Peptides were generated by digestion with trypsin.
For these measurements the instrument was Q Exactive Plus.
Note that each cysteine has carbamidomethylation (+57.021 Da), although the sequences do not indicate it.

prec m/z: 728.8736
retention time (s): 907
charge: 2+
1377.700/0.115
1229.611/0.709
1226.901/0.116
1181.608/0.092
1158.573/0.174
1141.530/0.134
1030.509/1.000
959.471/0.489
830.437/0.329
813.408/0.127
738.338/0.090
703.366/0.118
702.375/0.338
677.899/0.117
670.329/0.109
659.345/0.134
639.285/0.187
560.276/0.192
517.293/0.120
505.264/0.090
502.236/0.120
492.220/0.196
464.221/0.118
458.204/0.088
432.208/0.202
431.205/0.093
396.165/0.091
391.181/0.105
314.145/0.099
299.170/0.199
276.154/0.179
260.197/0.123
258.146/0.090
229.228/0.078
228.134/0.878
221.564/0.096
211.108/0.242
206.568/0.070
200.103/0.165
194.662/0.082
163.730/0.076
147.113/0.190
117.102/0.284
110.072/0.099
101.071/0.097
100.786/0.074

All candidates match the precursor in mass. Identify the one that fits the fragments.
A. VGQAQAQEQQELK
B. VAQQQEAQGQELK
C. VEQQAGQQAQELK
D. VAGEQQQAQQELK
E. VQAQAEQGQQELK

E, namely VQAQAEQGQQELK. A count of matched b and y ions gives 3 for A, 7 for B, 3 for C, 5 for D and 11 for E.

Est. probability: 0.99
Marked peaks:
mz,ion
1030.51,y9
228.13,b2
1229.61,y11
959.47,y8
702.38,y6
830.44,y7
211.11,b2-NH3
299.17,b3
147.11,y1
1158.57,y10
200.10,int(QA)
813.41,y7-NH3
260.20,y2
517.29,y4
670.33,y12-H2O^2
314.15,int(QGQ)
101.07,imm Q
738.34,b7-NH3